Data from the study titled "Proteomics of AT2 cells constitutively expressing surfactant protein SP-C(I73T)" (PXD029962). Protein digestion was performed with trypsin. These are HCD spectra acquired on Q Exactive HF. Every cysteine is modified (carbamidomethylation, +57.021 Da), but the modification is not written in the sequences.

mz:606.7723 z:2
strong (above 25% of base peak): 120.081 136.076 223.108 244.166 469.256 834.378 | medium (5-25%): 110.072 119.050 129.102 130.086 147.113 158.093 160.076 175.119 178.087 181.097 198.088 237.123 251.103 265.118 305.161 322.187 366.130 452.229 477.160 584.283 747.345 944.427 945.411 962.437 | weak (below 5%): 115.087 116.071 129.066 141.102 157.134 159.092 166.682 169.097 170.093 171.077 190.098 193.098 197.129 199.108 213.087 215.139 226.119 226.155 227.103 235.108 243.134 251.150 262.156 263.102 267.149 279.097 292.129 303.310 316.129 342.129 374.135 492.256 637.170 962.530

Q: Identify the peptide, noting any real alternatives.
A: SYQSYDFFR
Certainty: 0.99
Runners-up: n/a

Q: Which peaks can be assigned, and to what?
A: a2 (223.108); imm. Y (136.076); y3 (469.256); y6 (834.378); imm. F (120.081); y1 (175.119); y4 (584.283); y7-NH3 (945.411); y7 (962.437); y5 (747.345); b2 (251.103); y2 (322.187); y2-NH3 (305.161); y3-NH3 (452.229); y1-NH3 (158.093); SYD internal (366.130); y7-H2O (944.427); YD internal (279.097); YQ internal (292.129); DF internal (263.102); DF-CO internal (235.108)